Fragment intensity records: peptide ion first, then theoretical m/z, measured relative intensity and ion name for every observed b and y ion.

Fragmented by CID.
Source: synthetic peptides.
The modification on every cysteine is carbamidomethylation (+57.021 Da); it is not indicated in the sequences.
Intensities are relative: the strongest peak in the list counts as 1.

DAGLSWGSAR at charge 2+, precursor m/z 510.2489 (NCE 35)
175.1190 : 0.010 <y1>
187.0713 : 0.069 <b2>
244.0928 : 0.212 <b3>
246.1561 : 0.023 <y2>
288.6481 : 0.003 <y5²⁺>
332.1641 : 0.010 <y6²⁺>
333.1881 : 0.052 <y3>
357.1768 : 0.310 <b4>
388.7061 : 0.013 <y7²⁺>
390.2096 : 0.276 <y4>
417.2169 : 0.085 <y8²⁺>
444.2089 : 0.186 <b5>
452.7354 : 0.015 <y9²⁺>
576.2889 : 0.325 <y5>
630.2882 : 0.116 <b6>
663.3209 : 1.000 <y6>
687.3097 : 0.032 <b7>
774.3417 : 0.017 <b8>
776.4050 : 0.054 <y7>
833.4265 : 0.165 <y8>
845.3788 : 0.012 <b9>
904.4636 : 0.001 <y9>

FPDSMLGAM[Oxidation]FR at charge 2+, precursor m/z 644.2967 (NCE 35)
245.1284 : 0.052 <b2>
299.1443 : 0.015 <y5²⁺>
322.1874 : 0.101 <y2>
360.1554 : 0.133 <b3>
421.2066 : 0.024 <y7²⁺>
447.1874 : 0.099 <b4>
464.7226 : 0.013 <y8²⁺>
469.2228 : 0.144 <y3>
540.2599 : 0.170 <y4>
570.7625 : 0.872 <y10²⁺>
578.2279 : 0.163 <b5>
597.2814 : 1.000 <y5>
691.3120 : 0.246 <b6>
710.3654 : 0.676 <y6>
748.3334 : 0.042 <b7>
819.3705 : 0.044 <b8>
841.4059 : 0.198 <y7>
928.4379 : 0.258 <y8>
966.4059 : 0.051 <b9>
1043.4648 : 0.325 <y9>
1113.4744 : 0.040 <b10>
1140.5176 : 0.040 <y10>

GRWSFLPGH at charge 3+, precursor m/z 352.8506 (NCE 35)
155.5791 : 0.119 <y3²⁺>
156.0768 : 0.119 <y1>
200.6082 : 0.001 <b3²⁺>
212.1212 : 0.044 <y4²⁺>
213.0982 : 0.032 <y2>
214.1299 : 0.004 <b2>
244.1242 : 0.010 <b4²⁺>
285.6554 : 0.028 <y5²⁺>
310.1510 : 0.631 <y3>
317.6584 : 0.178 <b5²⁺>
374.2005 : 1.000 <b6²⁺>
400.2092 : 0.022 <b3>
422.2110 : 0.011 <y7²⁺>
423.2350 : 0.138 <y4>
487.2412 : 0.016 <b4>
500.2616 : 0.012 <y8²⁺>
570.3035 : 0.011 <y5>
634.3096 : 0.031 <b5>
657.3355 : 0.001 <y6>
747.3937 : 0.025 <b6>

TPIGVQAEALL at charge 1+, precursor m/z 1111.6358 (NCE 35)
312.1918 : 0.003 <b3>
316.2231 : 0.001 <y3>
369.2133 : 0.011 <b4>
445.2657 : 0.002 <y4>
468.2816 : 0.047 <b5>
516.3028 : 0.002 <y5>
596.3402 : 0.074 <b6>
644.3614 : 0.032 <y6>
667.3774 : 0.066 <b7>
743.4298 : 0.005 <y7>
796.4199 : 0.191 <b8>
800.4512 : 0.011 <y8>
867.4570 : 0.394 <b9>
913.5353 : 0.023 <y9>
980.5411 : 1.000 <b10>
1010.5881 : 0.014 <y10>

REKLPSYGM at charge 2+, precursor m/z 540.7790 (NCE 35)
207.0798 : 0.076 <y2>
264.1686 : 0.001 <b4²⁺>
286.1510 : 0.078 <b2>
356.2110 : 0.059 <b6²⁺>
370.1431 : 0.261 <y3>
398.2071 : 0.047 <y7²⁺>
414.2459 : 0.313 <b3>
437.7427 : 1.000 <b7²⁺>
457.1751 : 0.258 <y4>
462.7284 : 0.012 <y8²⁺>
466.2534 : 0.258 <b8²⁺>
527.3300 : 0.950 <b4>
554.2279 : 0.635 <y5>
624.3828 : 0.102 <b5>
667.3120 : 0.178 <y6>
711.4148 : 0.146 <b6>
795.4069 : 0.065 <y7>
874.4781 : 0.153 <b7>
924.4495 : 0.029 <y8>
931.4996 : 0.046 <b8>

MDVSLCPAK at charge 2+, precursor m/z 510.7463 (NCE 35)
147.1128 : 0.011 <y1>
218.1499 : 0.008 <y2>
247.0747 : 0.556 <b2>
294.6623 : 0.002 <y5²⁺>
315.2027 : 0.230 <y3>
338.1783 : 0.002 <y6²⁺>
346.1431 : 0.316 <b3>
387.7126 : 0.081 <y7²⁺>
433.1751 : 0.087 <b4>
445.2260 : 0.009 <y8²⁺>
475.2333 : 0.396 <y4>
546.2592 : 0.085 <b5>
588.3174 : 0.283 <y5>
675.3494 : 1.000 <y6>
706.2899 : 0.094 <b6>
774.4178 : 0.867 <y7>
803.3427 : 0.008 <b7>
874.3798 : 0.074 <b8>
889.4448 : 0.309 <y8>

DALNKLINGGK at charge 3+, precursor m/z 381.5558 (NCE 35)
131.0815 : 0.004 <y3²⁺>
147.1128 : 0.024 <y1>
187.0713 : 0.191 <b2>
188.1030 : 0.029 <y4²⁺>
204.1343 : 0.023 <y2>
244.6450 : 0.027 <y5²⁺>
261.1557 : 0.044 <y3>
271.6503 : 0.006 <b5²⁺>
300.1554 : 0.051 <b3>
301.1870 : 0.033 <y6²⁺>
328.1923 : 0.044 <b6²⁺>
365.2345 : 0.057 <y7²⁺>
375.1987 : 0.225 <y4>
384.7343 : 0.001 <b7²⁺>
414.1983 : 0.030 <b4>
422.2560 : 0.296 <y8²⁺>
441.7558 : 0.018 <b8²⁺>
470.2665 : 0.057 <b9²⁺>
478.7980 : 1.000 <y9²⁺>
488.2827 : 0.090 <y5>
498.7773 : 0.004 <b10²⁺>
514.3166 : 0.030 <y10²⁺>
542.2933 : 0.031 <b5>
601.3668 : 0.011 <y6>
655.3774 : 0.072 <b6>
729.4617 : 0.004 <y7>
768.4614 : 0.007 <b7>
843.5047 : 0.001 <y8>

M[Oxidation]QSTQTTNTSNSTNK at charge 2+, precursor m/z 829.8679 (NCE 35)
261.1557 : 0.085 <y2>
276.1013 : 0.244 <b2>
363.1333 : 0.195 <b3>
449.2354 : 0.142 <y4>
464.1810 : 0.048 <b4>
563.2784 : 0.387 <y5>
592.2396 : 0.255 <b5>
598.2811 : 0.105 <y11²⁺>
650.3104 : 0.508 <y6>
692.3210 : 0.087 <y13²⁺>
693.2872 : 0.332 <b6>
751.3581 : 0.959 <y7>
756.3502 : 0.063 <y14²⁺>
794.3349 : 0.713 <b7>
865.4010 : 0.559 <y8>
908.3778 : 0.207 <b8>
966.4487 : 1.000 <y9>
1009.4255 : 0.204 <b9>
1067.4963 : 0.920 <y10>
1096.4575 : 0.068 <b10>
1195.5549 : 0.393 <y11>
1210.5005 : 0.063 <b11>
1296.6027 : 0.511 <y12>
1297.5325 : 0.213 <b12>
1383.6346 : 0.900 <y13>
1398.5802 : 0.195 <b13>
1512.6230 : 0.067 <b14>

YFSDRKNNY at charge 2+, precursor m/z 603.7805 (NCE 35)
182.0812 : 0.016 <y1>
269.6346 : 0.005 <y4²⁺>
296.1241 : 0.045 <y2>
311.1390 : 0.194 <b2>
347.6852 : 0.045 <y5²⁺>
398.1711 : 0.039 <b3>
399.2007 : 0.055 <b6²⁺>
405.1987 : 0.015 <y6²⁺>
410.1670 : 0.021 <y3>
448.7147 : 0.348 <y7²⁺>
456.2221 : 0.112 <b7²⁺>
513.1980 : 1.000 <b4>
513.2436 : 1.000 <b8²⁺>
522.2489 : 0.847 <y8²⁺>
538.2620 : 0.050 <y4>
669.2991 : 0.069 <b5>
694.3631 : 0.358 <y5>
797.3940 : 0.197 <b6>
809.3900 : 0.077 <y6>
896.4221 : 0.588 <y7>
911.4370 : 0.107 <b7>
1025.4799 : 0.015 <b8>
1043.4905 : 0.037 <y8>

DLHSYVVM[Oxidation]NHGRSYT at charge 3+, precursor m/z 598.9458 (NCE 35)
229.1183 : 0.011 <b2>
283.1288 : 0.004 <y2>
292.1454 : 0.001 <y5²⁺>
358.1741 : 0.003 <b6²⁺>
360.6748 : 0.046 <y6²⁺>
366.1772 : 0.159 <b3>
370.1609 : 0.001 <y3>
407.7083 : 0.006 <b7²⁺>
417.6963 : 0.024 <y7²⁺>
453.2092 : 0.050 <b4>
481.2260 : 0.013 <b8²⁺>
491.2140 : 0.037 <y8²⁺>
526.2620 : 0.032 <y4>
538.2475 : 0.025 <b9²⁺>
540.7482 : 0.061 <y9²⁺>
583.2834 : 0.150 <y5>
590.2824 : 0.051 <y10²⁺>
606.7770 : 0.006 <b10²⁺>
616.2725 : 0.014 <b5>
635.2877 : 0.006 <b11²⁺>
671.8141 : 0.290 <y11²⁺>
713.3383 : 0.011 <b12²⁺>
715.3301 : 1.000 <y12²⁺>
715.3409 : 1.000 <b6>
720.3423 : 0.055 <y6>
756.8542 : 0.011 <b13²⁺>
783.8596 : 0.219 <y13²⁺>
814.4094 : 0.042 <b7>
834.3853 : 0.047 <y7>
838.3859 : 0.023 <b14²⁺>
840.4016 : 0.003 <y14²⁺>
961.4448 : 0.012 <b8>
981.4207 : 0.025 <y8>
1075.4877 : 0.009 <b9>
1080.4891 : 0.006 <y9>
1179.5575 : 0.003 <y10>
1212.5466 : 0.001 <b10>
1342.6208 : 0.001 <y11>
1429.6528 : 0.001 <y12>

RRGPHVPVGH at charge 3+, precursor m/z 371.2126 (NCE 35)
156.0768 : 0.281 <y1>
157.1084 : 0.023 <b2²⁺>
185.6191 : 0.011 <b3²⁺>
205.1133 : 0.002 <y4²⁺>
213.0982 : 0.089 <y2>
254.6475 : 0.027 <y5²⁺>
302.6750 : 0.290 <b5²⁺>
312.1666 : 0.009 <y3>
313.2095 : 0.013 <b2>
323.1770 : 0.015 <y6²⁺>
352.2092 : 0.108 <b6²⁺>
371.7034 : 0.001 <y7²⁺>
400.2141 : 0.011 <y8²⁺>
400.7355 : 0.030 <b7²⁺>
409.2194 : 0.073 <y4>
450.2697 : 0.208 <b8²⁺>
467.2837 : 0.004 <b4>
478.7805 : 1.000 <b9²⁺>
508.2878 : 0.018 <y5>
604.3427 : 0.009 <b5>
645.3467 : 0.005 <y6>
703.4111 : 0.004 <b6>
742.3995 : 0.002 <y7>
799.4210 : 0.001 <y8>
800.4638 : 0.001 <b7>

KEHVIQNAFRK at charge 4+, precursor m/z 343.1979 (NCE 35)
101.7428 : 0.001 <y2³⁺>
132.4061 : 0.001 <b3³⁺>
147.1128 : 0.050 <y1>
152.1106 : 0.001 <y2²⁺>
165.4289 : 0.001 <b4³⁺>
198.1055 : 0.038 <b3²⁺>
203.1236 : 0.001 <b5³⁺>
212.4590 : 0.001 <y5³⁺>
225.6448 : 0.086 <y3²⁺>
245.8098 : 0.003 <b6³⁺>
247.6397 : 0.016 <b4²⁺>
255.1452 : 0.005 <y6³⁺>
258.1448 : 0.009 <b2>
261.1634 : 0.155 <y4²⁺>
292.8398 : 0.090 <y7³⁺>
303.2139 : 0.118 <y2>
304.1818 : 0.082 <b5²⁺>
307.5031 : 0.011 <b8³⁺>
318.1848 : 0.054 <y5²⁺>
325.8627 : 0.794 <y8³⁺>
356.5259 : 0.018 <b9³⁺>
368.2110 : 0.057 <b6²⁺>
371.5490 : 0.057 <y9³⁺>
382.2141 : 0.697 <y6²⁺>
395.2037 : 0.162 <b3>
408.5596 : 0.964 <b10³⁺>
414.5632 : 0.282 <y10³⁺>
425.2325 : 0.202 <b7²⁺>
438.7561 : 1.000 <y7²⁺>
450.2823 : 0.607 <y3>
460.7511 : 0.022 <b8²⁺>
488.2903 : 0.279 <y8²⁺>
494.2722 : 0.022 <b4>
521.3195 : 0.079 <y4>
534.2853 : 0.001 <b9²⁺>
556.8198 : 0.004 <y9²⁺>
607.3562 : 0.016 <b5>
612.3358 : 0.001 <b10²⁺>
621.3411 : 0.002 <y10²⁺>
635.3624 : 0.095 <y5>
735.4148 : 0.001 <b6>
763.4210 : 0.004 <y6>

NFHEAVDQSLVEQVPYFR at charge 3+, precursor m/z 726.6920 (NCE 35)
243.1290 : 0.032 <y3²⁺>
262.1186 : 0.004 <b2>
291.6554 : 0.016 <y4²⁺>
300.1323 : 0.015 <b5²⁺>
322.1874 : 0.016 <y2>
341.1896 : 0.021 <y5²⁺>
399.1775 : 0.038 <b3>
405.2189 : 0.029 <y6²⁺>
407.1799 : 0.003 <b7²⁺>
469.7402 : 0.031 <y7²⁺>
471.2092 : 0.016 <b8²⁺>
485.2507 : 0.073 <y3>
514.7252 : 0.031 <b9²⁺>
519.2744 : 0.050 <y8²⁺>
528.2201 : 0.030 <b4>
571.2673 : 0.141 <b10²⁺>
582.3035 : 0.835 <y4>
599.2573 : 0.051 <b5>
620.8015 : 0.114 <b11²⁺>
681.3719 : 0.208 <y5>
683.3617 : 0.106 <y11²⁺>
685.3228 : 0.154 <b12²⁺>
698.3256 : 0.319 <b6>
740.8752 : 0.060 <y12²⁺>
749.3521 : 0.273 <b13²⁺>
790.4094 : 0.188 <y13²⁺>
798.8863 : 1.000 <b14²⁺>
809.4304 : 0.106 <y6>
813.3526 : 0.035 <b7>
825.9279 : 0.039 <y14²⁺>
847.4127 : 0.052 <b15²⁺>
890.4492 : 0.013 <y15²⁺>
938.4730 : 0.176 <y7>
941.4112 : 0.039 <b8>
1002.4785 : 0.153 <b17²⁺>
1028.4432 : 0.038 <b9>
1032.5129 : 0.041 <y17²⁺>
1037.5415 : 0.078 <y8>
1141.5272 : 0.045 <b10>
1150.6255 : 0.013 <y9>
1237.6576 : 0.011 <y10>
1240.5957 : 0.044 <b11>
1369.6383 : 0.014 <b12>
1596.7653 : 0.003 <b14>
1693.8180 : 0.002 <b15>

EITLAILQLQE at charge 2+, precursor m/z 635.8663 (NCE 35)
243.1339 : 0.125 <b2>
276.1190 : 0.316 <y2>
344.1816 : 0.029 <b3>
389.2031 : 1.000 <y3>
457.2657 : 0.060 <b4>
517.2617 : 0.405 <y4>
528.3028 : 0.660 <b5>
630.3457 : 0.214 <y5>
641.3868 : 0.490 <b6>
743.4298 : 0.346 <y6>
754.4709 : 0.358 <b7>
814.4669 : 0.092 <y7>
882.5295 : 0.200 <b8>
927.5510 : 0.046 <y8>
995.6136 : 0.160 <b9>
1028.5986 : 0.047 <y9>
1123.6721 : 0.176 <b10>
1141.6827 : 0.001 <y10>